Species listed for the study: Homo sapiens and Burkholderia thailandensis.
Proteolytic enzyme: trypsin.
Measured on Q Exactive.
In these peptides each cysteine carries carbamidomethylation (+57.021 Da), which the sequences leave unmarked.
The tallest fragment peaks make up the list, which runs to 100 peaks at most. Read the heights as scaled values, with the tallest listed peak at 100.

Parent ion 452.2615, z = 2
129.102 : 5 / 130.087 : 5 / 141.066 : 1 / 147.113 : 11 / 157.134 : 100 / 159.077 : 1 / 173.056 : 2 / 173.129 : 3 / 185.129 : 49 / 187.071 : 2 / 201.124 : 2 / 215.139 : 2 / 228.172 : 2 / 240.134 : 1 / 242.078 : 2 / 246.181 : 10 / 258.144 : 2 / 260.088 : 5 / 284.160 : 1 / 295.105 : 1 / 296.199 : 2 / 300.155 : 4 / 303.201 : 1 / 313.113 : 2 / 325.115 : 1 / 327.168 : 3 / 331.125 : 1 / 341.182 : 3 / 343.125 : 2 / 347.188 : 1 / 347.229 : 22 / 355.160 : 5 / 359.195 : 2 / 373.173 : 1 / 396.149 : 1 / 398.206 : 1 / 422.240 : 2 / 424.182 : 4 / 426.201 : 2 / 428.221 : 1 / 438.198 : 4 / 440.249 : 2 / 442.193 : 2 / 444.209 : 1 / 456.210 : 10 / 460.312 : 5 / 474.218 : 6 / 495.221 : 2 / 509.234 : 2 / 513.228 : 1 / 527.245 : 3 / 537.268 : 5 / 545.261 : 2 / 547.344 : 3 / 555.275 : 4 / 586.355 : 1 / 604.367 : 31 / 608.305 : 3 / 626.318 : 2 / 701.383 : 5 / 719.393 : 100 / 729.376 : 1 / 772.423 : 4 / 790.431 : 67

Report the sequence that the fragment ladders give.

Precursor neutral mass is 902.508 Da (m/z 452.2615, charge state 2+).

Starting from water plus a proton (19.018), the y series reads from the C-terminus:
y1 147.113: +128.095 = K
y2 246.181: +99.068 = V
y3 347.229: +101.048 = T
y4 460.312: +113.083 = L/I
y5 547.344: +87.032 = S
y6 604.367: +57.023 = G
y7 719.393: +115.026 = D
y8 790.431: +71.038 = A
The gap from the last y ion to the whole peptide (MH+) is 113.08, which corresponds to L/I

b series read N-terminus first; origin at a proton (1.007):
b2 185.129: +184.122 = maybe A + L/I; order not shown
b3 300.155: +115.026 = D
b5 444.209: +144.054 = maybe G + S; order not shown

Record: peptide LADGSITVK, matched; mass 902.507 Da, calculated. Caveat: nothing in these steps tells L from I.

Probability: 99%
Ions assigned: 129.10 = y1-18 | 130.09 = y1-17 | 147.11 = y1 | 157.13 = a2 | 159.08 = internal AD-28 | 173.06 = internal DG | 173.13 = internal SI-28 | 185.13 = b2 | 187.07 = internal AD | 201.12 = internal SI | 215.14 = internal IT | 228.17 = y2-18 | 240.13 = internal GSI-18 | 242.08 = internal DGS-18 | 246.18 = y2 | 258.14 = internal GSI | 260.09 = internal DGS | 300.16 = b3 | 331.13 = internal ADGS | 347.23 = y3 | 359.20 = internal GSIT | 373.17 = internal DGSI | 426.20 = b5-18 | 444.21 = b5 | 460.31 = y4 | 547.34 = y5 | 586.36 = y6-18 | 604.37 = y6 | 701.38 = y7-18 | 719.39 = y7 | 772.42 = y8-18 | 790.43 = y8